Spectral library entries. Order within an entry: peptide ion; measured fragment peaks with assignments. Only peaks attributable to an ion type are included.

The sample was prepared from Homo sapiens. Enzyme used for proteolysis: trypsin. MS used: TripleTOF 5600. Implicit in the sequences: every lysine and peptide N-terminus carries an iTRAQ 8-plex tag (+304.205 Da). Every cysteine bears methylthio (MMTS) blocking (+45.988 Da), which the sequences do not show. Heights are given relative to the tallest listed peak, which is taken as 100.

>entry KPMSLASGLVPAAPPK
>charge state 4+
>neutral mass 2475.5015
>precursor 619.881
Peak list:
240.134 | 24 int PAA
274.693 | 24 y2++
323.218 | 52 y3++
369.263 | 16 b1++
451.321 | 100 y1
548.376 | 63 y2
583.374 | 13 b5++
645.418 | 72 y3
681.911 | 18 b8-H2O++
690.900 | 35 b8++
737.500 | 17 b1
796.989 | 13 b10++
1493.889 | 22 b9
Confidence: firm, 99%